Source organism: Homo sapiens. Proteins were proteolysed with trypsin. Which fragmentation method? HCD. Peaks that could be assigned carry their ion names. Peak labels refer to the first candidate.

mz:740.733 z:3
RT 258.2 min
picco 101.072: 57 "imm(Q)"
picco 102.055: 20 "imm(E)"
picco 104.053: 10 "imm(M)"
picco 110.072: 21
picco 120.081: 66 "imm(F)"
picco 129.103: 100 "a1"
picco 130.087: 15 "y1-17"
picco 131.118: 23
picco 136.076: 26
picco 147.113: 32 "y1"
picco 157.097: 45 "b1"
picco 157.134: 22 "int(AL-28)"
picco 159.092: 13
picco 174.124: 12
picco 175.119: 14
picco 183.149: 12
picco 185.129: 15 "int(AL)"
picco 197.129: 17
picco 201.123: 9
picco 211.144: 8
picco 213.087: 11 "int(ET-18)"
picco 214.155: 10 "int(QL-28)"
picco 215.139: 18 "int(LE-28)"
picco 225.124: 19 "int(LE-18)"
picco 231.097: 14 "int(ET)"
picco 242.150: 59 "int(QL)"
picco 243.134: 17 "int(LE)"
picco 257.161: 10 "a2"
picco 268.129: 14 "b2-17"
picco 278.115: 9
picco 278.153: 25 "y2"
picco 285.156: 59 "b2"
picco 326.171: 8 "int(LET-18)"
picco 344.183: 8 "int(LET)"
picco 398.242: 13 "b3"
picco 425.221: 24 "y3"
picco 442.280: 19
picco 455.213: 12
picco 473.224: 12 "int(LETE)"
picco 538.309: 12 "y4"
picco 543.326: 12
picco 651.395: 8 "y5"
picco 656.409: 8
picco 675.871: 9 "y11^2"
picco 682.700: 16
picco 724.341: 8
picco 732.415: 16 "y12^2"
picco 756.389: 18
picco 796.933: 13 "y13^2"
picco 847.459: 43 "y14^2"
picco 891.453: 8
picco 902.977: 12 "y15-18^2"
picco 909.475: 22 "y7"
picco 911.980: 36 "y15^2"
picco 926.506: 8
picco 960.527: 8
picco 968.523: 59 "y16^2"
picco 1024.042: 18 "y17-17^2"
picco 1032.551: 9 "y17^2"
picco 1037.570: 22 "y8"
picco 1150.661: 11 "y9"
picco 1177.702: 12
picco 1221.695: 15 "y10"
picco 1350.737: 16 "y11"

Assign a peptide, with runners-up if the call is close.
(+43.01)-LQLETEIEALKEELLFMK
Confidence: 99%
Next best: n/a

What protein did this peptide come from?
Keratin, type I cytoskeletal 18 (KRT18, P05783), residues 197 to 214.

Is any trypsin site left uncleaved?
Missed sites: 1, after K11.